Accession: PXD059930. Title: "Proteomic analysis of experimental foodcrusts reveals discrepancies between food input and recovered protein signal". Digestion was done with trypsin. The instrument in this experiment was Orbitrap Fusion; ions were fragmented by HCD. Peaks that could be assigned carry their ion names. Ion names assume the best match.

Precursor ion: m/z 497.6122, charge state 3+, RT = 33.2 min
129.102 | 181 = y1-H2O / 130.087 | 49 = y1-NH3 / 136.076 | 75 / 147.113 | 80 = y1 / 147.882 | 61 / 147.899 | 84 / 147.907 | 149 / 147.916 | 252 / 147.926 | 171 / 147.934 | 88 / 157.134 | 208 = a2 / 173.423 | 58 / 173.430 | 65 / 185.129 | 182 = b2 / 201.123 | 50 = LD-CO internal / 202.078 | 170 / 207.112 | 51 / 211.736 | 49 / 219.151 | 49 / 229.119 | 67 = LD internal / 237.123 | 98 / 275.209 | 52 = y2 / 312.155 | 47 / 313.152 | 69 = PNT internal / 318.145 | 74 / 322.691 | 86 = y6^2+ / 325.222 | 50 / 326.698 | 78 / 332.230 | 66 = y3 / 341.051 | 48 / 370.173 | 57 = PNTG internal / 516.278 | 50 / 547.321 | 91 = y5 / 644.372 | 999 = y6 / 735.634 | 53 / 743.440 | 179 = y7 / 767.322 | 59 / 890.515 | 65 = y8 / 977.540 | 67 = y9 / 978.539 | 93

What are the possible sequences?
LALDTSFVPNTGKK 99%

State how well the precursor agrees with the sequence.
The calculated m/z equals 497.6120; accordingly, the error equals +0.5 ppm.

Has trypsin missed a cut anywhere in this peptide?
1, C-terminal to K13.